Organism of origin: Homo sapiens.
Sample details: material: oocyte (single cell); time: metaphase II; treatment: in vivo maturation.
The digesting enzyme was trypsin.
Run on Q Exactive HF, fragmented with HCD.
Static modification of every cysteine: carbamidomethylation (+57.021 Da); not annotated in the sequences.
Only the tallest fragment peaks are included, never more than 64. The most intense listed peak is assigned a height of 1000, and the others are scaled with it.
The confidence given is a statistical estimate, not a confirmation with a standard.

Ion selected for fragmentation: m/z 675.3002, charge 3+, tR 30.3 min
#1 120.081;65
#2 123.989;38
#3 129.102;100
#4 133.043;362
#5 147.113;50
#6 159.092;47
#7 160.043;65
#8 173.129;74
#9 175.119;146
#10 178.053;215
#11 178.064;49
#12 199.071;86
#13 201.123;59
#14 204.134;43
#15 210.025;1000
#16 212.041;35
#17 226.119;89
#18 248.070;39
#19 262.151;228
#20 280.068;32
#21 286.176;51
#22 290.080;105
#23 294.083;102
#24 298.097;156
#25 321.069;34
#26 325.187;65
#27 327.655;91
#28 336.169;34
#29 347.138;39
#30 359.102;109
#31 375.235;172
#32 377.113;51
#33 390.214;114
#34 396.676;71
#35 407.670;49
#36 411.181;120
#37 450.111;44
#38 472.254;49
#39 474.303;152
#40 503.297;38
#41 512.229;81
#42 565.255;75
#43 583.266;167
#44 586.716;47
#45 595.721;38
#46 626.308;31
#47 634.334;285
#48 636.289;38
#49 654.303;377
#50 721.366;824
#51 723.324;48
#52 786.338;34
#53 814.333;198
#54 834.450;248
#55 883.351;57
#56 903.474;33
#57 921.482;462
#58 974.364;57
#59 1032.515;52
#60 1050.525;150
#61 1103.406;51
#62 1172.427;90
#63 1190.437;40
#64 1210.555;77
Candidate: CHLTAACCESLSCVISR
Chance of being right: 99%
Modified residues: only the fixed ones
Elemental formula: C79H134N26O28S4
Error: +2.2 ppm
Explained intensity: 69%
Organism: Homo sapiens
Order not shown by the fragments: C1-H2
Interpreted peaks: 175.119 [y1], 262.151 [y2], 375.235 [y3], 474.303 [y4], 634.334 [y5], 721.366 [y6], 834.450 [y7], 921.482 [y8], 1050.525 [y9], 1210.555 [y10], 298.097 [b2], 411.181 [b3], 512.229 [b4], 583.266 [b5], 654.303 [b6], 327.655 [b6 2+], 814.333 [b7], 407.670 [b7 2+], 974.364 [b8], 1103.406 [b9], 1190.437 [b10], 595.721 [b10 2+], 903.474 [y8-H2O], 1032.515 [y9-H2O], 565.255 [b5-H2O], 636.289 [b6-H2O], 1172.427 [b10-H2O], 586.716 [b10-H2O 2+], 133.043 [a1], 626.308 [a6], 786.338 [a7], 173.129 [int. SL-CO], 201.123 [int. SL], 248.070 [int. SC], 286.176 [int. LTA], 290.080 [int. CE], 321.069 [int. CC], 347.138 [int. SCV], 359.102 [int. CES-H2O], 377.113 [int. CES], 450.111 [int. CCE]